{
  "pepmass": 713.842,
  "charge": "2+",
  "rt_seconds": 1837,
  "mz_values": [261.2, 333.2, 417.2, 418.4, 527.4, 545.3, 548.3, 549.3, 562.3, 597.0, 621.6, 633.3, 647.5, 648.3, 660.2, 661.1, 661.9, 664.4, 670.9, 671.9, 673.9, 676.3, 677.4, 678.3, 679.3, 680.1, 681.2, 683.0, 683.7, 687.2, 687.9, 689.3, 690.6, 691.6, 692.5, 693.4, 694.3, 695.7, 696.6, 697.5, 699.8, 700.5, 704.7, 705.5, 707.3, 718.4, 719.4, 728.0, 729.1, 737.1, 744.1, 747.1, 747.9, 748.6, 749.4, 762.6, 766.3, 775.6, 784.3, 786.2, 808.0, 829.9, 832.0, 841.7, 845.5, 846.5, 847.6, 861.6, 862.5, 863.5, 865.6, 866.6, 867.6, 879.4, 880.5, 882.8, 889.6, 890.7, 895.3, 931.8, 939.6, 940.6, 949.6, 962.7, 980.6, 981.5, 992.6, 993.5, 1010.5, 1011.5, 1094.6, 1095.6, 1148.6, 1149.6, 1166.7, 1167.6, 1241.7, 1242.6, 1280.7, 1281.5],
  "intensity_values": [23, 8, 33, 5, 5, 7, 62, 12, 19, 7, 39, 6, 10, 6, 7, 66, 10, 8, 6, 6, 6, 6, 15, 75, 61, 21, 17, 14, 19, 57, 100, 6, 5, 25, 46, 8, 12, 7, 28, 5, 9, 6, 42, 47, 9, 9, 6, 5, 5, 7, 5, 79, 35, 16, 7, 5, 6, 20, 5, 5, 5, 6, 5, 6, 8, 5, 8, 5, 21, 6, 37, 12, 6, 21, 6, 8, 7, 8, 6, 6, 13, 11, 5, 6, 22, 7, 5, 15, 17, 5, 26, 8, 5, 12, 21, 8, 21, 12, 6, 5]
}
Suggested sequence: ANFNDFGIMGVNK, 0.99
Modifications: none; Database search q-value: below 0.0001; Observed mass: 1425.669 Da; Stretches of unproven order: G7-I8, G10-V11
Assigned peaks: y2 261.2, b3 333.2, y4 417.2, y4 13C 418.4, b5-NH3 545.3, y5 548.3, y5 13C 549.3, b5 562.3, y11++ 621.6, y12++ 678.3, p-H2O++ 704.7, y7 718.4, b8-NH3 862.5, b8-NH3 13C 863.5, y8 865.6, y8 13C 866.6, b8 879.4, b8 13C 880.5, y9 980.6, y9 13C 981.5, b9-NH3 993.5, b9 1010.5, b9 13C 1011.5, y10 1094.6, y10 13C 1095.6, b11-H2O 1148.6, b11-NH3 1149.6, b11 1166.7, b11 13C 1167.6, y11 1241.7, y11 13C 1242.6, b12 1280.7, b12 13C 1281.5

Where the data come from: Taxonomy: Eubacterium limosum. Sample details: strain: ATCC 8486; material: cells; medium: defined medium with 50 mM proline betaine; treatment: growth substrate proline betaine. Protease: trypsin. Analysis was carried out on Orbitrap Fusion. Expect fragment mass errors of up to 0.5 m/z.